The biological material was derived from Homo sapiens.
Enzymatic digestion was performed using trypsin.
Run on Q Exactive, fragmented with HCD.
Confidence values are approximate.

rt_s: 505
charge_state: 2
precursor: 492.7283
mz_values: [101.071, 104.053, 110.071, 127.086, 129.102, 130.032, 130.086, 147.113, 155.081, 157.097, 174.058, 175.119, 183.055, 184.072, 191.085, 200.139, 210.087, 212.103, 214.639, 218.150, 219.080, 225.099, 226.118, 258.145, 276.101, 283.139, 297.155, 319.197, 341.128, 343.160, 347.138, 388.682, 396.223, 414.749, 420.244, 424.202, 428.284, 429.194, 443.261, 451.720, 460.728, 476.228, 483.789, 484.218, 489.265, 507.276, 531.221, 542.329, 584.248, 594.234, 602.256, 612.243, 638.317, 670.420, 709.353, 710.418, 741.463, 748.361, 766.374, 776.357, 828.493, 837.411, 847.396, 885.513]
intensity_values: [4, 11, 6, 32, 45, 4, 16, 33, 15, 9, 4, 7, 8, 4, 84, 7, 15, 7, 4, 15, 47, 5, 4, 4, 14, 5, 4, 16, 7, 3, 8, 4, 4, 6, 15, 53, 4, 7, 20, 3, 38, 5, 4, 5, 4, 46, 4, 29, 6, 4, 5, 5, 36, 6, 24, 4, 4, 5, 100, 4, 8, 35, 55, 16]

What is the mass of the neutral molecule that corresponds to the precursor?
983.442 Da = 2 × (m/z − 1.00728).

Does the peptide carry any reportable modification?
Yes. Modification list: oxidation on M1.

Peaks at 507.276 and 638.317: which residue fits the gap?
The observed gap, 131.041, agrees with the residue mass of methionine (M), 131.040.

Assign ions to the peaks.
y1 +K at 147.11 | y2 +A at 218.15 | y3 +T at 319.20 | y4 +T at 420.24 | y5 +S at 507.28 | y6 +M at 638.32 | y7 +A at 709.35 | y8 +G at 766.37 | y9 +A at 837.41 | b2 +M[+15.9949]A at 219.08 | b3 +G at 276.10 | b4 +A at 347.14 | y1-H2O at 129.10 | y1-NH3 at 130.09 | y2-H2O at 200.14 | y5-H2O at 489.27 | y8-H2O at 748.36 | b2-CH4SO at 155.08 | b3-CH4SO at 212.10 | b4-CH4SO at 283.14 | b7-CH4SO at 602.26 | a2 at 191.09 | p-CH4SO(2+) at 460.73 | p-NH3(2+) at 484.22 | immonium M at 104.05

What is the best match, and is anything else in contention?
M[+15.9949]AGAMSTTAK [very high]